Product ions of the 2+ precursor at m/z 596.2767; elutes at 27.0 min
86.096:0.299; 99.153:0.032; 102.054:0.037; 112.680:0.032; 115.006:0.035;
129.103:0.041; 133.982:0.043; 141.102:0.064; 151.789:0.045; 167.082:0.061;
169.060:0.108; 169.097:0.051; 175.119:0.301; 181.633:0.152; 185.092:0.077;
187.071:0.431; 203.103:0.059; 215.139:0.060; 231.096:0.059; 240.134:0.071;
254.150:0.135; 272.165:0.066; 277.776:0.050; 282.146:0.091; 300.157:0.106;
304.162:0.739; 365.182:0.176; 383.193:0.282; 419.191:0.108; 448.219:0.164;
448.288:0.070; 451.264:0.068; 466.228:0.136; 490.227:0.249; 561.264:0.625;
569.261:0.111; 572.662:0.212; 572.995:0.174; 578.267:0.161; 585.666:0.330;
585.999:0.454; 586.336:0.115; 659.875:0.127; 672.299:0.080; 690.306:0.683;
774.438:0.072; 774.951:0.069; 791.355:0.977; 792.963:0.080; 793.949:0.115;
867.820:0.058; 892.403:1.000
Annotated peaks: 175.119 is y1 +R, 304.162 is y2 +E, 419.191 is y3 +D, 490.227 is y4 +A, 561.264 is y5 +A, 690.306 is y6 +E, 791.355 is y7 +T, 892.403 is y8 +T, 187.071 is b2 +EG, 300.157 is b3 +L, 672.299 is y6-H2O, 169.060 is b2-H2O, 282.146 is b3-H2O, 383.193 is b4-H2O, 102.054 is a1, 185.092 is TT-H2O internal, 203.103 is TT internal, 215.139 is LT internal, 86.096 is imm. L/I
First choice: EGLTTEAADER [0.99]
PTMs: none
Calculated mass: 1190.5415 Da
Mass error: -2.2 ppm
Intensity explained: 63%
Backbone bonds with an ion: 9 of 10

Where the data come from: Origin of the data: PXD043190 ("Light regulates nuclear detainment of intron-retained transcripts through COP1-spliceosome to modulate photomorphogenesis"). Source organism: Arabidopsis thaliana. Recorded for this sample: genotype: DCS3 overexpression (HA tag); treatment: immunoprecipitation bait DCS3 (HA tag). Protease: trypsin. MS/MS on Orbitrap Fusion, fragmentation by HCD.